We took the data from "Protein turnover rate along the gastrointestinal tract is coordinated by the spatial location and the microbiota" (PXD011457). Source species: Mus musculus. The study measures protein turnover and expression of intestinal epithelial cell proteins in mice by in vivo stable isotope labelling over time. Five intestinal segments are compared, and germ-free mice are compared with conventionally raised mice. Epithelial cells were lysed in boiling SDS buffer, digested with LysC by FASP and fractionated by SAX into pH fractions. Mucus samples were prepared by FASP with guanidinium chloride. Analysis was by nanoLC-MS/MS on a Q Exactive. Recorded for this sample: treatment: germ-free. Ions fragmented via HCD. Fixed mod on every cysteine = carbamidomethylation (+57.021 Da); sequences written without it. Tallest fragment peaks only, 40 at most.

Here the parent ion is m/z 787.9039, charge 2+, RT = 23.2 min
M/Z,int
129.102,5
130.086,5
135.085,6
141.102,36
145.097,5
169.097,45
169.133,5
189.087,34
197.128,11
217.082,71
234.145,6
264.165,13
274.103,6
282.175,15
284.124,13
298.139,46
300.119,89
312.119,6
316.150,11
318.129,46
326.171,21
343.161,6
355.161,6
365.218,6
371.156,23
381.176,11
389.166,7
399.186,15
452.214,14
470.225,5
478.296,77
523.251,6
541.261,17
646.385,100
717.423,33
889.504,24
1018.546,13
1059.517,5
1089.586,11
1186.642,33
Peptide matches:
1. SETAPAETAAPAPVEK[Label:13C(6)]: 0.99
Modified residues: a heavy SILAC label on K16
Error: +0.1 ppm
Matched intensity: 88%
Cleavages seen: 10 of 15
Measured neutral mass: 1573.793 Da
Annotated peaks:
141.102: internal AP-28
169.097: internal AP
169.133: internal PV-28
189.087: a2
197.128: internal PV
217.082: b2
264.165: y2-18
282.175: y2
298.139: internal PAE
300.119: b3-18
318.129: b3
326.171: internal PVE
365.218: internal PAPV
371.156: b4-18
389.166: b4
399.186: internal ETAP
470.225: internal PAETA
478.296: y4
541.261: internal PAETAA
646.385: y6
717.423: y7
889.504: y9
1018.546: y10
1089.586: y11
1186.642: y12